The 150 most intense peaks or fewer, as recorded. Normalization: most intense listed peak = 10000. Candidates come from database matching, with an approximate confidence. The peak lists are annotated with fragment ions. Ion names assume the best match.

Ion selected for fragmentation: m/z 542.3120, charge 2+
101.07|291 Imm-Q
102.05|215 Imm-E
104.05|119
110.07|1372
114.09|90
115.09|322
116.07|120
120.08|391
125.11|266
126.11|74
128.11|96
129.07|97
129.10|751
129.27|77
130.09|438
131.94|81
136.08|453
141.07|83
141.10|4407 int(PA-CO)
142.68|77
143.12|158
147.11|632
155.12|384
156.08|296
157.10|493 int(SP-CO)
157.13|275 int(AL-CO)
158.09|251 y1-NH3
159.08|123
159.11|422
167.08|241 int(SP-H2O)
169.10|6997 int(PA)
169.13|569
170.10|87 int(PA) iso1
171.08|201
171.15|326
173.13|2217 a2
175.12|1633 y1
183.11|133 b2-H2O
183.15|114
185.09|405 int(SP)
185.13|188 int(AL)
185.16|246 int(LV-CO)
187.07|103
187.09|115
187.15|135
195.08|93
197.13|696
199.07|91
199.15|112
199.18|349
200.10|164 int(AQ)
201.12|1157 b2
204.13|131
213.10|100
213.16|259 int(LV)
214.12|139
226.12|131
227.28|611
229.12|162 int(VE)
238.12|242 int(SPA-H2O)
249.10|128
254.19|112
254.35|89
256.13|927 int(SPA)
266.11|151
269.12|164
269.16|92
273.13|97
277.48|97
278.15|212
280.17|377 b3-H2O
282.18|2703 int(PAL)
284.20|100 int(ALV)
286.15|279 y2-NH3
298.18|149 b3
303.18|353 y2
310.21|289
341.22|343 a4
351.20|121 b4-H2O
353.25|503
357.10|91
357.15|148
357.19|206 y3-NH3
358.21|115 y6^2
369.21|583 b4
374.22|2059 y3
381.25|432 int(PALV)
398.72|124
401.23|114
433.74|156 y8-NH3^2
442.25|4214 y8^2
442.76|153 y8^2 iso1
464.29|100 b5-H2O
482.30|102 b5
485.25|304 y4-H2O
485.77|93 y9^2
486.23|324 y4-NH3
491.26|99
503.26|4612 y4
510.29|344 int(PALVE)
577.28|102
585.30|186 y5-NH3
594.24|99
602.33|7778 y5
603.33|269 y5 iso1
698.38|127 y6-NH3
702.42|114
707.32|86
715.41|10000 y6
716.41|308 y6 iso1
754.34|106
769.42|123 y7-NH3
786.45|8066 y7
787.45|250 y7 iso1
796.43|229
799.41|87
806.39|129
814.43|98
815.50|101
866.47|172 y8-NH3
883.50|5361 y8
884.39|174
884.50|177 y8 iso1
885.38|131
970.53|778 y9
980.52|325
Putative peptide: LSPALVEAQR (99%)
Mods: none
Molecular formula: C47H82N14O15
Monoisotopic mass: 1082.6084 Da
Precursor mass error: +1.0 ppm
Bond coverage: 9 of 9
Specificity: one end was not made by the enzyme

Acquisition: Proteolysis: trypsin. Peptide fragmentation: HCD.